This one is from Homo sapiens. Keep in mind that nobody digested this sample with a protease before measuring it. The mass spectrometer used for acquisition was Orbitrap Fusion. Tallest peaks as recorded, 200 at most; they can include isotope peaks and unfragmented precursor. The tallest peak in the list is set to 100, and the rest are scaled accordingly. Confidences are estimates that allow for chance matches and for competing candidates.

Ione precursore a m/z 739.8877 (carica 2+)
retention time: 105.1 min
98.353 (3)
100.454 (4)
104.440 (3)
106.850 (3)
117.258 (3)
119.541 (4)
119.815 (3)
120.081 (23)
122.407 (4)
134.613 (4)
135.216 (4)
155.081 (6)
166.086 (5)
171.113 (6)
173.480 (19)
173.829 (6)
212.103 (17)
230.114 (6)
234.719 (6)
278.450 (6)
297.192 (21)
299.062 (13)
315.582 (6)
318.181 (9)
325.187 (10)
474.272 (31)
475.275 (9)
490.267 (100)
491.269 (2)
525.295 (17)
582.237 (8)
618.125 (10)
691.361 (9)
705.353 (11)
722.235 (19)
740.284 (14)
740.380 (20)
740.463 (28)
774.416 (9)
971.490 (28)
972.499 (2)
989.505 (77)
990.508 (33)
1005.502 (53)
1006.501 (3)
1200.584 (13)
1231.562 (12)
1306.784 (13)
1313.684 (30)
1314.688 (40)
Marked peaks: 166.086 -> y(1); 490.267 -> y(5); 705.353 -> y(7); 1005.502 -> y(10); 171.113 -> b(2); 318.181 -> b(3); 474.272 -> b(5); 774.416 -> b(8); 989.505 -> b(10); 1200.584 -> b(13); 1313.684 -> b(14); 971.490 -> b(10)-H2O; 155.081 -> internal-PG; 212.103 -> internal-PGG; 230.114 -> internal-TQ; 325.187 -> internal-PGGL; 120.081 -> immonium F; 475.275 -> b(5) iso1; 491.269 -> y(5) iso1; 972.499 -> b(10)-H2O iso1; 990.508 -> b(10) iso1; 1006.501 -> y(10) iso1; 1314.688 -> b(14) iso1
Peptide call: GLFGVTQASQPGGLF (0.99)
Modified residues: none
Formula: C68H103N17O20
Monoisotopic mass: 1477.7565 Da
Mass error: +2.9 ppm
Explained intensity: 67%
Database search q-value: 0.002
Protein: Nuclear pore complex protein Nup98-Nup96 (NUP98, P52948)
Location: 317-331
Taxon: Homo sapiens
Neutral mass: 1477.761 Da